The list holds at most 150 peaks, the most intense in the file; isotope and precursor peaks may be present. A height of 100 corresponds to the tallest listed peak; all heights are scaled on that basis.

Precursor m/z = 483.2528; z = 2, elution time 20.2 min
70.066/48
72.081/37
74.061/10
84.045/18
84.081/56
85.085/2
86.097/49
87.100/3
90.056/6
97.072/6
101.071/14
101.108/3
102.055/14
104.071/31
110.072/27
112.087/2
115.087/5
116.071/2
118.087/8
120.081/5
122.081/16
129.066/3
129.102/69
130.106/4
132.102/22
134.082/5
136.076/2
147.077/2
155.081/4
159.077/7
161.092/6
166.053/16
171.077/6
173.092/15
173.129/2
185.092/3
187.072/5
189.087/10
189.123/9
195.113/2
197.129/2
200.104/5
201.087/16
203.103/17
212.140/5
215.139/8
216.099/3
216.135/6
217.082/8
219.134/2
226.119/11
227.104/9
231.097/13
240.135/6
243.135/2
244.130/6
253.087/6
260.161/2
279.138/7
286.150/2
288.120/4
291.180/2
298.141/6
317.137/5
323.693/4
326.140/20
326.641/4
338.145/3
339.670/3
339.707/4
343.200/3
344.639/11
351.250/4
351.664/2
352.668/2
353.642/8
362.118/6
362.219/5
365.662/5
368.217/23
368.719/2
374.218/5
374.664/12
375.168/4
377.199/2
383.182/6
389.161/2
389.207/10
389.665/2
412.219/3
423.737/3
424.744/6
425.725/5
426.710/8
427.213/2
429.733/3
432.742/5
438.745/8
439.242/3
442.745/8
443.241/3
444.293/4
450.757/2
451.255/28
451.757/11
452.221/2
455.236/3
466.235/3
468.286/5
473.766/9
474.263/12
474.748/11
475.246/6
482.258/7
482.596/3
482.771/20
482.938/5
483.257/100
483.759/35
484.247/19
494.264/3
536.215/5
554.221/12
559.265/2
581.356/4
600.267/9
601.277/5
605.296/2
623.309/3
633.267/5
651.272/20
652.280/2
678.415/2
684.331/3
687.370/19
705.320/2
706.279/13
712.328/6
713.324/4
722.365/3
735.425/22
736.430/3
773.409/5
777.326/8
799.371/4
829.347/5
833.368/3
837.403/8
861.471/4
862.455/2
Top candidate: KDVESKM(ox)L
Certainty: 95%
Elemental formula: C40H72N10O15S
Cleavages seen: 7 of 7
Protein: CCAAT/enhancer-binding protein zeta (CEBPZ, Q03701)
Residues: 476-483
Protein's organism: Homo sapiens
Neutral mass: 964.491 Da
Ions assigned:
84.081: immonium K-NH3
86.097: immonium L/I
72.081: immonium V
451.255: p-CH4SO++
132.102: y1+
687.370: b6+
84.045: immonium E-H2O
102.055: immonium E
226.119: b2-H2O+
451.757: p-CH4SO++ 13C
227.104: b2-NH3+
837.403: y7+
215.139: y2-CH4SO+
279.138: y2+
216.135: a2+
244.130: b2+
773.409: y7-CH4SO+
101.108: a1+
343.200: b3+
87.100: immonium L/I 13C
494.264: y4+
623.309: y5+
85.085: immonium K-NH3 13C
559.265: b5+
605.296: y5-H2O+

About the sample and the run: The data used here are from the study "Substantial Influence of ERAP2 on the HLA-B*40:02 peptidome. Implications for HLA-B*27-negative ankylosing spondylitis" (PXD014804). Taxon: Homo sapiens. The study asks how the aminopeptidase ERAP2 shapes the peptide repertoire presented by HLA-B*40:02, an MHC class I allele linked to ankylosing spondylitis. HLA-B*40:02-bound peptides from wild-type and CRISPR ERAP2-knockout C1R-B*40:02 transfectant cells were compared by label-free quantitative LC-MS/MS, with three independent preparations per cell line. HLA class I peptides immunopurified from 1x10^9 cells with W6/32 antibody, eluted with 1% TFA, 5 kDa filtered; Reprosil C18-Aqua capillary column, 180 min 7-40% acetonitrile gradient, Q Exactive Plus data-dependent MS/MS. The sample: strain: HMy2.C1R transfected with HLA-B*40:02; material: B lymphoblastoid cells; extract: HLA class I-bound peptides (W6/32 immunoaffinity, acid elution). The peptides were measured without protease digestion. Tandem mass spectra were obtained by HCD.